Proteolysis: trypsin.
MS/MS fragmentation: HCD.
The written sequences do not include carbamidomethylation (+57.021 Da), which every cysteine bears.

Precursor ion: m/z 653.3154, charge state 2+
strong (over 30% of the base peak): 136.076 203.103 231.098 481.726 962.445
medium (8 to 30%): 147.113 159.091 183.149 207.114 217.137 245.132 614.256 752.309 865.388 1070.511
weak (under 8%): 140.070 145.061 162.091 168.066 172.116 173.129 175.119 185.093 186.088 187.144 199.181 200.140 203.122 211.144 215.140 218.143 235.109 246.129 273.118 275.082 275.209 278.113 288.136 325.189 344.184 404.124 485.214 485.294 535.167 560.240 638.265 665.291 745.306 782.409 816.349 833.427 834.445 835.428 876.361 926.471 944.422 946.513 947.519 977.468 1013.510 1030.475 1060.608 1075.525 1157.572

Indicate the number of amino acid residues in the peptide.
Peptide length = 11 residues.

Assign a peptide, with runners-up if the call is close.
  TEIPINCEMAK (prob. 0.99)

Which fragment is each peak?
147.113,y1
183.149,IP-CO internal
200.140,y2-H2O
203.103,a2
211.144,IP internal
231.098,b2
275.082,NC internal
325.189,PIN internal
344.184,b3
404.124,NCE internal
481.726,y8^2
535.167,NCEM internal
638.265,y5
745.306,PINCEM internal
752.309,y6
865.388,y7
962.445,y8
1075.525,y9

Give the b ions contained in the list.
b2 and b3.